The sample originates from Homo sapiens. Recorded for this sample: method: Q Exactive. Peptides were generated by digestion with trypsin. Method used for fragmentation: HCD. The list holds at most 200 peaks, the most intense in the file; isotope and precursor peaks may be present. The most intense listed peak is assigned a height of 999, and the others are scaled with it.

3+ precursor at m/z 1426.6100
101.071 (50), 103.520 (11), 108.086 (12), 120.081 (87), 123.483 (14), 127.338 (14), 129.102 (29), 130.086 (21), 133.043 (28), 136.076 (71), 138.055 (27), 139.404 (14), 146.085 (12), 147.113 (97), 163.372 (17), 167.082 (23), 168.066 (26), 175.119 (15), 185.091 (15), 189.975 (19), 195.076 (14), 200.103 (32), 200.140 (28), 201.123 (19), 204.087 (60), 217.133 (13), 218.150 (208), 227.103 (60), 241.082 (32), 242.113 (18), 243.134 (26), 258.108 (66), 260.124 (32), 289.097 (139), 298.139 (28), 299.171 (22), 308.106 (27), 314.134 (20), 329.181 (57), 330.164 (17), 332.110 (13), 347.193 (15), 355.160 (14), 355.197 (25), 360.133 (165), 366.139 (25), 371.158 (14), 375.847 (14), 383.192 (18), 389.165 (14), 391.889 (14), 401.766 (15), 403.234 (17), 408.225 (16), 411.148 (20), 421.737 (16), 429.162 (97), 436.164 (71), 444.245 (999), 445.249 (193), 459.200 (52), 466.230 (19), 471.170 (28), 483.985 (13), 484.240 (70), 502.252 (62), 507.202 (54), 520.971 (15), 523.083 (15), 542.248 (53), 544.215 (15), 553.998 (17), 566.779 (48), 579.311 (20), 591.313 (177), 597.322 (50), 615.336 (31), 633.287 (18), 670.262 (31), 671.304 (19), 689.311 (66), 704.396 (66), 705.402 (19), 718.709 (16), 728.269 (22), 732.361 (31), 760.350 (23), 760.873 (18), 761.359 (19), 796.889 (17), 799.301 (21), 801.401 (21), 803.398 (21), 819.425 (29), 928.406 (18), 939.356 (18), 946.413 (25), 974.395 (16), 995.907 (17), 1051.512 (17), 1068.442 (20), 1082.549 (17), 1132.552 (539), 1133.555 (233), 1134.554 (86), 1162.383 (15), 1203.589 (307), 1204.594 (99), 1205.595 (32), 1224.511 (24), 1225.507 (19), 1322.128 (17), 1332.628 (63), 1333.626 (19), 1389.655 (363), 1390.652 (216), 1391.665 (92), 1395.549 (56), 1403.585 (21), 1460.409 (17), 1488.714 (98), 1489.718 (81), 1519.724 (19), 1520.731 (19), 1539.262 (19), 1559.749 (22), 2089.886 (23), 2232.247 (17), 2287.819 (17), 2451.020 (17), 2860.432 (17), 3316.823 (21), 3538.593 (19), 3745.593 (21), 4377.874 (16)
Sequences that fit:
#1 TASLELGEDDDEQEDDDIEYFC[+57.0215]QAVGEAPSEDLFPEAK isolated at M+1	probable
PTMs: carbamidomethylation on C22
Elemental formula: C181H266N42O76S
Calculated monoisotopic mass: 4275.7961 Da
Protein match: Suppressor of SWI4 1 homolog (PPAN, Q9NQ55)
Residues: 370-407
Observed mass: 4276.808 Da (M+1 peak)
Fragment ions:
147.113  y1 +K
218.150  y2 +A
347.193  y3 +E
444.245  y4 +P
591.313  y5 +F
704.396  y6 +L
819.425  y7 +D
1132.552  y10 +PSE
566.779  y10^2+
1203.589  y11 +A
1332.628  y12 +E
1389.655  y13 +G
1488.714  y14 +V
1559.749  y15 +A
260.124  b3 +TAS
502.252  b5 +LE
615.336  b6 +L
801.401  b8 +GE
1403.585  b13
129.102  y1-H2O
130.086  y1-NH3
200.140  y2-H2O
201.123  y2-NH3
329.181  y3-H2O
330.164  y3-NH3
242.113  b3-H2O
355.197  b4-H2O
484.240  b5-H2O
597.322  b6-H2O
167.082  internal-PS-H2O
185.091  internal-PS
200.103  internal-QA
227.103  internal-PE
243.134  internal-LE
258.108  internal-EQ
289.097  internal-C[+57.0215]Q
298.139  internal-EAP
299.171  internal-QAV
308.106  internal-FC[+57.0215]
314.134  internal-PSE
332.110  internal-SED
355.160  internal-GEAP
360.133  internal-C[+57.0215]QA
429.162  internal-PSED
436.164  internal-FC[+57.0215]Q
459.200  internal-C[+57.0215]QAV
471.170  internal-YFC[+57.0215]
507.202  internal-FC[+57.0215]QA
542.248  internal-PSEDL
689.311  internal-PSEDLF
101.071  immonium Q
120.081  immonium F
133.043  immonium C(cam)
136.076  immonium Y
445.249  y4 isotope
705.402  y6 isotope
1133.555  y10 isotope
1134.554  y10 2nd isotope
1204.594  y11 isotope
1205.595  y11 2nd isotope
1333.626  y12 isotope
1390.652  y13 isotope
1391.665  y13 2nd isotope
1489.718  y14 isotope